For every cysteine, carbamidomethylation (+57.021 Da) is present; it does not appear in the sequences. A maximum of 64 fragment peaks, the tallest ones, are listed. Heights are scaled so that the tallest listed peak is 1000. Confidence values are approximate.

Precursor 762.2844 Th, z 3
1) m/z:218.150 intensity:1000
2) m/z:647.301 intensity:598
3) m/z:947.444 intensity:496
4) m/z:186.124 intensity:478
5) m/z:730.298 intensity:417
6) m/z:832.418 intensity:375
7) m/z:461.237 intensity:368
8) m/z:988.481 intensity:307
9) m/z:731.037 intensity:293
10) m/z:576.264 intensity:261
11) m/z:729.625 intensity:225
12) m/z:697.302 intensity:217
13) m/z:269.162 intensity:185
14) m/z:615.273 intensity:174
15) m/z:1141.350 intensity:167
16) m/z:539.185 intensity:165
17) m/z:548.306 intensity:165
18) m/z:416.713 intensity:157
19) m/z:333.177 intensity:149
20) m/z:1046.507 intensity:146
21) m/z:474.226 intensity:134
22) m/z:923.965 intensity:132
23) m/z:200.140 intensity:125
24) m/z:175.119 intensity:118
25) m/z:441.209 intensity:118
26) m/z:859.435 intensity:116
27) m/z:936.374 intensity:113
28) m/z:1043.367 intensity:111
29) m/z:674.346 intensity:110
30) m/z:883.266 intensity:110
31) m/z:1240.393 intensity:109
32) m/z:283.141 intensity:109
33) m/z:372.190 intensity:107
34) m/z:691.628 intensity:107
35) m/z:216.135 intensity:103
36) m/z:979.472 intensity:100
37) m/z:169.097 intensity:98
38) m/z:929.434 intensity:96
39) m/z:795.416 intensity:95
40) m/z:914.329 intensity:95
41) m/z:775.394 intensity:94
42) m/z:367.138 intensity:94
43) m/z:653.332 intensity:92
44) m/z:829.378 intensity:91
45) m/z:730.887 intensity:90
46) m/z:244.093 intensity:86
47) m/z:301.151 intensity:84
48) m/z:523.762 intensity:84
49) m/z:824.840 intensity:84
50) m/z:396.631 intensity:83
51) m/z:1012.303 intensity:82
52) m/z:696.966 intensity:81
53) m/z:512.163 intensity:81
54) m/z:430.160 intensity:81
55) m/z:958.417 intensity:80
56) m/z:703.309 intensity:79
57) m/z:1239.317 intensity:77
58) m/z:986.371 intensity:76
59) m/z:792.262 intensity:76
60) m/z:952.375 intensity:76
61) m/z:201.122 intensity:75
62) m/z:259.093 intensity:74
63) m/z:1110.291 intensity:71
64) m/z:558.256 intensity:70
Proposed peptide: KGT(+79.97)GDCS(+79.97)DEEVDGKADGADAK
Confidence: 0.99
Other candidates: none close
Mods: phosphorylation on T3 and phosphorylation on S7
Formula: C82H135N25O45P2S
Theoretical neutral mass: 2283.8240 Da
Precursor error: +3.2 ppm
Share of listed intensity explained: 62%
Protein: Myosin-9 (Myh9, Q8VDD5)
Protein's organism: Mus musculus
Residues the ladder does not order: K1-G2, G4-D5, C6-E9, G17-A18, A20-K21
Identified fragments: y2 218.150, y3 333.177, y5 461.237, y6 576.264, y7 647.301, y8 775.394, y9 832.418, y9++ 416.713, y10 947.444, y10++ 474.226, y11 1046.507, y11++ 523.762, b2 186.124, b3 367.138, b5 539.185, b9 1110.291, b10 1239.317, y2-H2O 200.140, y2-NH3 201.122, y6-H2O 558.256, y10-H2O 929.434, y16-H3PO4++ 824.840, b2-NH3 169.097, b3-H3PO4 269.162, b5-H3PO4 441.209, b8-H3PO4 883.266, b9-H3PO4 1012.303, b10-H3PO4 1141.350, parent-H3PO4+++ 729.625, internal ADG 244.093, internal EE 259.093, internal DGK 301.151, internal DGKA 372.190

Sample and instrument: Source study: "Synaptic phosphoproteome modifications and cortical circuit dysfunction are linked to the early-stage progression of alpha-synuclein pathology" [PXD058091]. The sample under study is from Mus musculus. Sample details: strain: C57; material: sensorimotor cortex homogenate; treatment: monomeric alpha-synuclein (control); time: 3 months post-injection; extract: phosphopeptide enrichment (PolyMAC). Protease used: trypsin. Spectra were acquired by HCD fragmentation; the instrument was Orbitrap Fusion Lumos.